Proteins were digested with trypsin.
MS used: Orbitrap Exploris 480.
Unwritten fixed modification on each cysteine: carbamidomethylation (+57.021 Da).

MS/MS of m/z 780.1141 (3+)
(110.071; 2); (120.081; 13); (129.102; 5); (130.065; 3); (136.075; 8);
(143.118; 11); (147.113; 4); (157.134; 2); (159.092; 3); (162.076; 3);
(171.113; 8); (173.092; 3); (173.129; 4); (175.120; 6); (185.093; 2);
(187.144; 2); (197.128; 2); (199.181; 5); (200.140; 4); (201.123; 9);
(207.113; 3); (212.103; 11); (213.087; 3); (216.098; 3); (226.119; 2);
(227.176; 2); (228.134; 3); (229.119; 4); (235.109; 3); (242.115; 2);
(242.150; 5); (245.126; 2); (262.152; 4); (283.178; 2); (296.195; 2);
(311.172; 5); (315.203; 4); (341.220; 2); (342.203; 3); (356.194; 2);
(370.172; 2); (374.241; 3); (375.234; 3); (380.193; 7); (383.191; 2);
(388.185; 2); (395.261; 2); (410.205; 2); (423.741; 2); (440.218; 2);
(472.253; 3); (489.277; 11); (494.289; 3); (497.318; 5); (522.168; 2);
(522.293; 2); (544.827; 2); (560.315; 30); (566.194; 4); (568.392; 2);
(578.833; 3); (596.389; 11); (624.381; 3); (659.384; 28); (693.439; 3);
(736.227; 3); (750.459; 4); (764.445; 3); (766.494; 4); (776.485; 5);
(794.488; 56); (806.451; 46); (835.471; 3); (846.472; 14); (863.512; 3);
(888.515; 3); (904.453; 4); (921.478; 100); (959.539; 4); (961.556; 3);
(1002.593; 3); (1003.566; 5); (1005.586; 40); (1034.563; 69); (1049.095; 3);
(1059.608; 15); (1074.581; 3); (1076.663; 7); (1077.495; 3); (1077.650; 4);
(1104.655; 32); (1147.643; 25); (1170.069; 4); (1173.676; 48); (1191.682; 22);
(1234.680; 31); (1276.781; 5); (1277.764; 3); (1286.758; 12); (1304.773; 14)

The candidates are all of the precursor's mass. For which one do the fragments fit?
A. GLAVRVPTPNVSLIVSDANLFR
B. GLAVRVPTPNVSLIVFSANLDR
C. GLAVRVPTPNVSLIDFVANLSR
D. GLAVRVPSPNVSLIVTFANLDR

C fits best.

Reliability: secure, 99%
Annotated peaks:
* 120.081 = imm F
* 143.118 = a2
* 171.113 = b2
* 173.129 = int. SL-CO
* 175.120 = y1
* 197.128 = int. VP
* 199.181 = int. LI-CO
* 200.140 = int. NL-CO
* 201.123 = int. SL
* 212.103 = int. PN
* 227.176 = int. LI
* 228.134 = int. NL
* 229.119 = int. ID
* 242.150 = b3
* 245.126 = y2-NH3
* 262.152 = y2
* 311.172 = int. PNV
* 341.220 = b4
* 342.203 = int. LID
* 375.234 = y3
* 410.205 = int. PTPN
* 472.253 = y4-NH3
* 489.277 = y4
* 494.289 = b10-H2O^2
* 497.318 = b5
* 560.315 = y5
* 568.392 = a6
* 596.389 = b6
* 659.384 = y6
* 693.439 = b7
* 766.494 = a8
* 776.485 = b8-H2O
* 794.488 = b8
* 806.451 = y7
* 904.453 = y8-NH3
* 921.478 = y8
* 1005.586 = b10
* 1034.563 = y9
* 1049.095 = y19^2
* 1076.663 = a11
* 1104.655 = b11
* 1147.643 = y10
* 1173.676 = b12-H2O
* 1191.682 = b12
* 1234.680 = y11
* 1276.781 = a13
* 1286.758 = b13-H2O
* 1304.773 = b13